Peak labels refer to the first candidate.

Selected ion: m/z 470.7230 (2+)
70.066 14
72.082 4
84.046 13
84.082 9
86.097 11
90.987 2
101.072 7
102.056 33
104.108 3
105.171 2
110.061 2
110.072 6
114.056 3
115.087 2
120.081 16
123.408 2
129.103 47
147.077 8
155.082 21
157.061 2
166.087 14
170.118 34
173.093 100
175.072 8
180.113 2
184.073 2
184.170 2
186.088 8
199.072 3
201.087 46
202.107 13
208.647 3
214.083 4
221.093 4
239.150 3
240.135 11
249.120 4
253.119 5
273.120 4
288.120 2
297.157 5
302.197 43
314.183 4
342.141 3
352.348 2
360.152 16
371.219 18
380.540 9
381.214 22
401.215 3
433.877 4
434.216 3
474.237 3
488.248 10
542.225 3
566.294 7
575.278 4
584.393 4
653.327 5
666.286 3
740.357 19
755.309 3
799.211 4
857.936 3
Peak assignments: 166.087 = y1, 253.119 = y2, 381.214 = y3, 566.294 = y5, 653.327 = y6, 740.357 = y7, 201.087 = b2, 288.120 = b3, 542.225 = b6-H2O, 173.093 = a2, 273.120 = int(SGQ), 314.183 = int(GQK), 360.152 = int(SSGQ), 401.215 = int(SGQK), 84.046 = Imm-E-H2O, 84.082 = Imm-K-NH3, 101.072 = Imm-Q, 102.056 = Imm-E, 120.081 = Imm-F
Proposed sequence: AESSGQKSF [99%]
PTMs: none
Molecular formula: C39H61N11O16
Calculated mass: 939.4298 Da
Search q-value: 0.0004
Protein match: Deoxynucleotidyltransferase terminal-interacting protein 2 (DNTTIP2, Q5QJE6)
Location: 18-26
Taxon: Homo sapiens
Observed mass: 939.431 Da
Order not shown by the fragments: A1-E2, G5-Q6

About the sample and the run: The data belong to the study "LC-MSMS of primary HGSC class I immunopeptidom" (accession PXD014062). Material from Homo sapiens was analysed. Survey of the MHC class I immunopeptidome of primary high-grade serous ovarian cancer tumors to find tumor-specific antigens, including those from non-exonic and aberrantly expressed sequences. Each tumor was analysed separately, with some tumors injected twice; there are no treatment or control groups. Sample conditions: material: ovarian tumor tissue; clinical group: high-grade serous ovarian carcinoma; extract: MHC class I immunoprecipitated peptides (W6/32). The analysis was done without digesting the sample with a protease. Instrument = Q Exactive HF.